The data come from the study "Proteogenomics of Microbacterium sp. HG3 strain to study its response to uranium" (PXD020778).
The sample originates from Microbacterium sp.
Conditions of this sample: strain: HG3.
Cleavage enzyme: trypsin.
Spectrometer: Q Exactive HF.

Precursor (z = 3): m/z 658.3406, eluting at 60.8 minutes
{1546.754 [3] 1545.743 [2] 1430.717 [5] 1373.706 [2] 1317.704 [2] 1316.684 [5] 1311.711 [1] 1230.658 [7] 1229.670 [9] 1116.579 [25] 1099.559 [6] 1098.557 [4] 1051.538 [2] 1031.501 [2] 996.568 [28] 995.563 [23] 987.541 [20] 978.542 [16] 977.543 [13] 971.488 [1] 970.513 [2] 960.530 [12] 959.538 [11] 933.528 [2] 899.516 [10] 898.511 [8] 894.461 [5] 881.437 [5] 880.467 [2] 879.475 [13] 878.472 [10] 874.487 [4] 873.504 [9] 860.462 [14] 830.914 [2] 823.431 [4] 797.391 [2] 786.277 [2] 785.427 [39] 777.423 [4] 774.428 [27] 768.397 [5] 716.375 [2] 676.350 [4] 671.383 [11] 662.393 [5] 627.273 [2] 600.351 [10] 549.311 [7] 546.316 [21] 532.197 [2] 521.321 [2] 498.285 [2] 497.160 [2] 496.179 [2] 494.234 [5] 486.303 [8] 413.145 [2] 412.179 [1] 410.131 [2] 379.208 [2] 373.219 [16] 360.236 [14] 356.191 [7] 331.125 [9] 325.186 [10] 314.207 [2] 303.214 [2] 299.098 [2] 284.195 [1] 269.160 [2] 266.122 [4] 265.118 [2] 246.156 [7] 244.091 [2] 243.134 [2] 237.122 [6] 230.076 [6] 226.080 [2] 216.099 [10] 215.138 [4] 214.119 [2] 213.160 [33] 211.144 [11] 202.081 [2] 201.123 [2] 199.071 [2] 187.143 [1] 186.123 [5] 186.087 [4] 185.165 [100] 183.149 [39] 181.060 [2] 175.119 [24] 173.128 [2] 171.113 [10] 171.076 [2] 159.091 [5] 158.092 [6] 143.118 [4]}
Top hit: VITNDGGSIENVDIWGKR 0.99
Elemental formula: C85H137N25O29; Matched intensity: 42%; Backbone bonds with an ion: 15 of 17; Order not shown by the fragments: V1-I2, D13-I14
Peaks accounted for:
158.09  y1-NH3
159.09  imm(W)
175.12  y1
185.17  a2
202.08  internal-GGS
213.16  b2
230.08  internal-DGG
303.21  y2
314.21  b3
331.13  internal-TND
360.24  y3
379.21  y6-NH3(2+)
546.32  y4
774.43  y6
873.50  y7
970.51  y8-NH3
987.54  y8
1098.56  y9-H2O
1099.56  y9-NH3
1116.58  y9
1229.67  y10
1316.68  y11
1373.71  y12
1430.72  y13
1545.74  y14
1546.75  y14+i
Further peaks fit a co-eluting peptide: VAIAGHIDTVPINANLPTR, charge 3, m/z 658.04; its peaks: b2 171.11, b3 284.20, y3 373.22, y4 486.30, b6 549.31, y6 671.38, b8 777.42, y7 785.43, b9 878.47, y8 898.51, b10 977.54, y9 995.56